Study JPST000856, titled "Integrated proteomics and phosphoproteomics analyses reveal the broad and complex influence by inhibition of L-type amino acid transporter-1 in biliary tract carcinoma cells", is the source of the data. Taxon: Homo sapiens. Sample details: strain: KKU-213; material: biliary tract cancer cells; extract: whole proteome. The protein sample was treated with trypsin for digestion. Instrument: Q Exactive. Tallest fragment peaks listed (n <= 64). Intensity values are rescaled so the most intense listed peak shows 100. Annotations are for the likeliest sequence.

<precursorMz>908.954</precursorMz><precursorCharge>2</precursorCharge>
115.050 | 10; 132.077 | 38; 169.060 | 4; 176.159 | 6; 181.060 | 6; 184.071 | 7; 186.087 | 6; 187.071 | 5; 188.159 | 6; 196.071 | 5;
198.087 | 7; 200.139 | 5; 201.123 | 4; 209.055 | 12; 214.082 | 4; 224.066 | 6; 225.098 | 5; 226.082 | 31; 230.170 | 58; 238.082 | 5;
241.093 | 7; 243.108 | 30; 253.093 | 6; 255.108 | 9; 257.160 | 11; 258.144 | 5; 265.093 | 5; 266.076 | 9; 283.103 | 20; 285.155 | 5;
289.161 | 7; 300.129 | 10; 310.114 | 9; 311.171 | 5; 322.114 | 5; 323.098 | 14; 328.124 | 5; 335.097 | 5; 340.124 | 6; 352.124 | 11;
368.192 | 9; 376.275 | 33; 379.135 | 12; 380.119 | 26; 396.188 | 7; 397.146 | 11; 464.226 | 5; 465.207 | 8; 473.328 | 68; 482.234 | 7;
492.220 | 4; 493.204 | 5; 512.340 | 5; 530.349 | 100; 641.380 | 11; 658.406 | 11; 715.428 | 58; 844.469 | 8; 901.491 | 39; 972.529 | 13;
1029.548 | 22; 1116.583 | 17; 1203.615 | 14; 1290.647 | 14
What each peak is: y1 = 376.28, y2 = 473.33, y3 = 530.35, y4 = 658.41, y5 = 715.43, y6 = 844.47, y7 = 901.49, y8 = 972.53, y9 = 1029.55, y10 = 1116.58, y11 = 1203.62, y12 = 1290.65, b2 = 243.11, b3 = 300.13, y3-H2O = 512.34, y4-NH3 = 641.38, b2-H2O = 225.10, b2-NH3 = 226.08, b3-NH3 = 283.10, b4-NH3 = 340.12, b5-NH3 = 397.15, internal GG = 115.05, internal GE-H2O = 169.06, internal QG = 186.09, internal GE = 187.07, internal LS = 201.12, internal GLS = 258.14, internal GGGL = 285.16, intact tag = 230.17
Likeliest peptide: NQGGGLSSSGAGEGQGPK[TMT6plex], probability 99%
Mods: a TMT 6/10/11-plex tag on K18
Calculated mass: 1815.8914 Da
Explained intensity: 68%
Protein match: Bifunctional glutamate/proline--tRNA ligase (EPRS1, P07814)
Location: 992-1009
Precursor neutral mass: 1815.893 Da